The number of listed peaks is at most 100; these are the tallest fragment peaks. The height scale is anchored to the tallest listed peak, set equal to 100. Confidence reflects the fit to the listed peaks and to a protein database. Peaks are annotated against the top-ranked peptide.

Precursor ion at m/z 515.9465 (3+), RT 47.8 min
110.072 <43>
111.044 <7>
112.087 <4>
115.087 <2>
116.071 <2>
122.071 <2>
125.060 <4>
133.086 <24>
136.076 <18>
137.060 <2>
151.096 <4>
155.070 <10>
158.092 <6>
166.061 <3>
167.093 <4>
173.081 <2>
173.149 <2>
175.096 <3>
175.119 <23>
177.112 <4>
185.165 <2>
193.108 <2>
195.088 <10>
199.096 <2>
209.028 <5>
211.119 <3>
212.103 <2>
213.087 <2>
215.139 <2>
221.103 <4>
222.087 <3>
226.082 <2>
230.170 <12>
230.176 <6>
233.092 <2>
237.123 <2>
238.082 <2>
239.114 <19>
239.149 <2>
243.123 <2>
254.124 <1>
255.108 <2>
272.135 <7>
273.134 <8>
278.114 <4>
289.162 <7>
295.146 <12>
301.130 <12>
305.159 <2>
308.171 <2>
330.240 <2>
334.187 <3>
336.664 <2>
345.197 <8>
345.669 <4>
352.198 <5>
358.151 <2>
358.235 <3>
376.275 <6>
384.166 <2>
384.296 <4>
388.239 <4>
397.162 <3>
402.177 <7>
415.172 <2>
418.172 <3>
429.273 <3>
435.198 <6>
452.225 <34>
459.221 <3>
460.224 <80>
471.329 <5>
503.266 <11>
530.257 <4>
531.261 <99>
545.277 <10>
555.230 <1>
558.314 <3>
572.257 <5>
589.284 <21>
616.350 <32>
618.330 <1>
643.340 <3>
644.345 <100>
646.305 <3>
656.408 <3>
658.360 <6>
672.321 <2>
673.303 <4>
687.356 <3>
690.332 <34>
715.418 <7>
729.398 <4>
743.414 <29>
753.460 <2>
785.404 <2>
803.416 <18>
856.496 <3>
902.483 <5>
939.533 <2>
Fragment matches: b(4)+ = 644.35, b(3)+ = 531.26, b(2)+ = 460.22, immonium H = 110.07, y(3)+ = 452.23, y(5)+ = 690.33, a(4)+ = 616.35, b(5)+ = 743.41, y(1)+ = 175.12, y(4)+ = 589.28, internal TH = 239.11, immonium Y = 136.08, y(6)+ = 803.42, internal HY = 301.13, whole tag = 230.17, y(4)++ = 295.15, a(3)+ = 503.27, internal HY-CO = 273.13, b(1)+ = 345.20, internal THY = 402.18, y(2)-NH3+ = 272.14, a(5)+ = 715.42, y(2)+ = 289.16, y(3)-NH3+ = 435.20, y(1)-NH3+ = 158.09, internal ITH = 352.20, y(4)-NH3+ = 572.26, y(7)+ = 902.48, y(5)-NH3+ = 673.30, y(5)++ = 345.67, internal TH-H2O = 221.10, immonium R-NH3 = 112.09, internal YN = 278.11, internal ITH-H2O = 334.19, b(6)+ = 856.50, internal TH-CO = 211.12, y(5)-H2O+ = 672.32, internal IT = 215.14, b(7)-H2O+ = 939.53, y(6)-H2O+ = 785.40, internal HYN = 415.17, internal THY-H2O = 384.17, y(5)-H2O++ = 336.66
Candidate sequences: {"(tmt)-DDALVITHYNR": "high"}
Modified residues: a TMT 6/10/11-plex tag on the N-terminus; Calculated monoisotopic mass: 1544.8150 Da; Precursor mass error: +1.7 ppm; Bond coverage: 10 of 10; Protein's organism: Homo sapiens

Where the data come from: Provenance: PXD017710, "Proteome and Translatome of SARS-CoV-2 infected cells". Source species: Homo sapiens. Sample details: run type: fraction series; material: cells; fraction: 2. The digesting enzyme was trypsin. Spectra were acquired by HCD fragmentation; the instrument was Q Exactive HF.